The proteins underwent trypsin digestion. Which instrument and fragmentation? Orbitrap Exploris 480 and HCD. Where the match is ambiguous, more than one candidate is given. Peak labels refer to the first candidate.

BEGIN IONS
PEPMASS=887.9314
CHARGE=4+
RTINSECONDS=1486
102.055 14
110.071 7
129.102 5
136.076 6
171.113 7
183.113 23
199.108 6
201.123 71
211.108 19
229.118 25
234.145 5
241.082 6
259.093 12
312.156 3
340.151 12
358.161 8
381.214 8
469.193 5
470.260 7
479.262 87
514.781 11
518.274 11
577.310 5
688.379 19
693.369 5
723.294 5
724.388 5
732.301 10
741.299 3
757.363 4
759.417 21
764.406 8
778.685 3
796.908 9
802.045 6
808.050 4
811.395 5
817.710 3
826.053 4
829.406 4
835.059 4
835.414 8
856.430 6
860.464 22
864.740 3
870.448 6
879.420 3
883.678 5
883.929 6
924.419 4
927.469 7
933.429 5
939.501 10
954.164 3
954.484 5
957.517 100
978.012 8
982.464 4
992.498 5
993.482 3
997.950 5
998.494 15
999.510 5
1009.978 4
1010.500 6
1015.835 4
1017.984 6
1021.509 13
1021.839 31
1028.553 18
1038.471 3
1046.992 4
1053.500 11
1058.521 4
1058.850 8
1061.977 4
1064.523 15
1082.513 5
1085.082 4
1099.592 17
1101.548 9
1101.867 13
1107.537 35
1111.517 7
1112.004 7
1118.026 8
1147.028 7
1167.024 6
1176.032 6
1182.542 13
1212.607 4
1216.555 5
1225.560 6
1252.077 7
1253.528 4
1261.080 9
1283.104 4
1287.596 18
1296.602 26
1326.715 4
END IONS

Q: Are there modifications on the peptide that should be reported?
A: No reportable modification.

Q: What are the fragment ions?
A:
y2	234.145
y3	381.214
y4	518.274
y6	688.379
y7	759.417
y8	860.464
y9	957.517
y9^2	479.262
y10	1028.553
y10^2	514.781
y11	1099.592
y14	1326.715
y16^2	796.908
y19^2	978.012
y21^2	1085.082
y27^3	992.498
y28^3	1021.509
y29^3	1064.523
y30^3	1107.537
b2	229.118
b3	358.161
b12^2	741.299
b18^2	1112.004
b20^2	1176.032
b21^2	1225.560
b22^2	1261.080
b23^2	1296.602
b23^3	864.740
y1-18	129.102
y9-18	939.501
y9-18^2	470.260
b2-18	211.108
b3-18	340.151
b4-18	469.193
b12-18^2	732.301
b17-18^2	1038.471
b20-18^2	1167.024
b21-18^2	1216.555
b22-18^2	1252.077
b23-18^2	1287.596
a1	102.055
a2	201.123
precursor-17^4	883.678
internal-AV	171.113
internal-PT	199.108
internal-EE-18	241.082
internal-EE	259.093
internal-PTAGLH	577.310
imm. H	110.071
imm. Y	136.076
precursor-17^4 isotope	883.929
y28^3 isotope	1021.839

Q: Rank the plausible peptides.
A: EVEESDEDRYQTIYAKHEGAVAAPTAGLHFSK
Est. probability: 0.99
Runners-up: -

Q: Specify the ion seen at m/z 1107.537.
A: The ion at m/z 1107.537 is y30^3, corresponding to the last 30 residues (EESDEDRYQTIYAKHEGAVAAPTAGLHFSK), charge 3+.